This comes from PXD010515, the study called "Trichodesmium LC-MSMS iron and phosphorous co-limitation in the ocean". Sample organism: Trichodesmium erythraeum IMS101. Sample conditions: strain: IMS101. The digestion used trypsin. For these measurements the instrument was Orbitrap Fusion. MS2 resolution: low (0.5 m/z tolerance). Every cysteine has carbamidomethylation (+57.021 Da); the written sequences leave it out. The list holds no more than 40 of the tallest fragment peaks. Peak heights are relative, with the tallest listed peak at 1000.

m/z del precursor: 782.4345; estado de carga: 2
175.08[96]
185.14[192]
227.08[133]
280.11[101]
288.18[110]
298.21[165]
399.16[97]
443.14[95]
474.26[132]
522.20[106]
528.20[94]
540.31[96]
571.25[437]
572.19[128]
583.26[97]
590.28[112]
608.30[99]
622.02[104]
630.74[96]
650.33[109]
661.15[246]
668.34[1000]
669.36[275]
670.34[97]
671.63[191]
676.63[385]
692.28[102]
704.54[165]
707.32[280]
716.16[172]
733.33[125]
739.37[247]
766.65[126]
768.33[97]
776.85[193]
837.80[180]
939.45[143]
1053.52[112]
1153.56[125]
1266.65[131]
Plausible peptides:
1) SPILTLEAAPPPTEK, probability 0.99
Chemical formula: C71H118N16O23
Calculated monoisotopic mass: 1562.8556 Da
Intensity explained: 47%
Bond coverage: 8 of 14
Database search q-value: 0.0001
Protein match: DNA topoisomerase (ATP-hydrolyzing) (Tery_1901, Q114B8)
Residues: 543-557
Neutral mass: 1562.854 Da
Order not fixed by the main ion series: S1-P2, T5-L6, E7-A8, P12-K15
Peak identities: {"185.14": "b2", "280.11": "b3-H2O", "298.21": "b3", "474.26": "y4", "571.25": "y5", "572.19": "y5 isotope", "608.30": "b6-NH3", "650.33": "y6-H2O", "668.34": "y6", "669.36": "y6 isotope", "739.37": "y7", "939.45": "y9", "1153.56": "y11", "1266.65": "y12"}